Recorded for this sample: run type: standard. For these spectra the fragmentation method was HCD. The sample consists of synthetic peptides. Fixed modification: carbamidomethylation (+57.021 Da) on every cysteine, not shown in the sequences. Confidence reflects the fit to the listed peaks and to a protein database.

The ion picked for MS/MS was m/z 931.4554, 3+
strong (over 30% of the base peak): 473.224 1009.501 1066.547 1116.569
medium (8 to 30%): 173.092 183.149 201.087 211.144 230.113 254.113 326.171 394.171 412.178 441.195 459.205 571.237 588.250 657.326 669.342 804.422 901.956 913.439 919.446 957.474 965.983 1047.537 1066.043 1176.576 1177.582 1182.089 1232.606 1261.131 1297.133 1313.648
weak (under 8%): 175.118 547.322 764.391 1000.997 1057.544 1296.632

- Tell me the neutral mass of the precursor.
  2791.344 Da, where the mass equals 3 times (m/z − 1.00728).

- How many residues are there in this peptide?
  It has 25 residues.

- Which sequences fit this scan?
  EAAGTMTLSQFQTLHEKDQETASLR (prob. 99%)

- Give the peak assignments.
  [(1009.50, "y17++"), (1116.57, "y19++"), (1066.55, "y18++ isotope"), (1066.04, "y18++"), (1182.09, "y20++"), (901.96, "y15++"), (1313.65, "y11"), (804.42, "y7"), (1261.13, "y22++"), (412.18, "b5-H2O"), (201.09, "b2"), (1297.13, "y23++ isotope"), (657.33, "y11++"), (173.09, "a2"), (1177.58, "y10 isotope"), (1176.58, "y10"), (957.47, "y16-NH3++"), (1047.54, "y9"), (1232.61, "y21++"), (919.45, "y8"), (965.98, "y16++"), (254.11, "b3-H2O"), (230.11, "int. QT"), (764.39, "y13++"), (1057.54, "y18-NH3++"), (175.12, "y1"), (547.32, "y5"), (1296.63, "y23++"), (1001.00, "y17-NH3++")]

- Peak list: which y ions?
  y1, y5, y7, y8, y9, y10, y11, y13, y15, y16, y17, y18, y19, y20, y21, y22 and y23.

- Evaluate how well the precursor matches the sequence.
  Calculated m/z 931.4555 implies an error of -0.1 ppm.

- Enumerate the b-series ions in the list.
  b2.